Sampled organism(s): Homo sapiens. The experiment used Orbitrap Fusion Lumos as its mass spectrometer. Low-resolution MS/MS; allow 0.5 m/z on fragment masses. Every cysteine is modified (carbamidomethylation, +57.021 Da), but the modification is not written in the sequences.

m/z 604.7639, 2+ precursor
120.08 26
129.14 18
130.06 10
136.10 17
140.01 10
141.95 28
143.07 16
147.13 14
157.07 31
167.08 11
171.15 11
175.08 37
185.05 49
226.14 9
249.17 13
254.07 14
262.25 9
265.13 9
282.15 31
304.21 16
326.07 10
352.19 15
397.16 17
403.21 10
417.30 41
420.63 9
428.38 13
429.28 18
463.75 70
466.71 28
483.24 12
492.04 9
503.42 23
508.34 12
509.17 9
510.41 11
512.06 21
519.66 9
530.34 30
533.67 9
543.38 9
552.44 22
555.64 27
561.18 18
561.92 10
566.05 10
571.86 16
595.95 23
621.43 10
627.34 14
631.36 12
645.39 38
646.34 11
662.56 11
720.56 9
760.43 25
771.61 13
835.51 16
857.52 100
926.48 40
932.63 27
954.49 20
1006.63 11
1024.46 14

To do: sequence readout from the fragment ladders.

Precursor (2+) at m/z 604.7639: neutral mass 1207.513 Da.

From the C-terminus, the y series, with water plus one proton (19.018) as its origin:
y1 175.08: +156.06 = R
y2 304.21: +129.13 = E
y3 417.30: +113.09 = L/I
y4 530.34: +113.04 = L/I
y5 645.39: +115.05 = D
y6 760.43: +115.04 = D
y7 857.52: +97.09 = P
y? 1024.46: +166.94 = a stretch of undetermined residues
From the last y ion to the whole peptide (MH+): 184.06 = maybe A + L/I, or P + S; order not shown

In the b series, reading runs from the N-terminus and begins at a proton (1.007):
b2 185.05: +184.04 = maybe A + L/I, or P + S; order not shown
b? 352.19: +167.14 = a stretch of undetermined residues

Result: [184.04 Da][167.14 Da]PDDLLER, incomplete where a mass is shown. L stands for leucine or isoleucine, which have the same mass.

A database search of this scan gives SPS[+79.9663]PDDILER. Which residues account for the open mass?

184.04: SP, 184.085 by calculation
167.14: S[+79.9663], 166.998 by calculation
Total: 1207.512 Da calculated, 1207.513 Da from the precursor.

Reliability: 0.99
Fragment ions: 157.07 (a2) | 167.08 (b2-H2O) | 175.08 (y1) | 185.05 (b2) | 254.07 (b3-H3PO4) | 304.21 (y2) | 352.19 (b3) | 417.30 (y3) | 429.28 (y7 2+) | 463.75 (y8-H3PO4 2+) | 530.34 (y4) | 595.95 (precursor-H2O 2+) | 627.34 (y5-H2O) | 645.39 (y5) | 646.34 (y5 isotope) | 760.43 (y6) | 857.52 (y7) | 926.48 (y8-H3PO4) | 1024.46 (y8)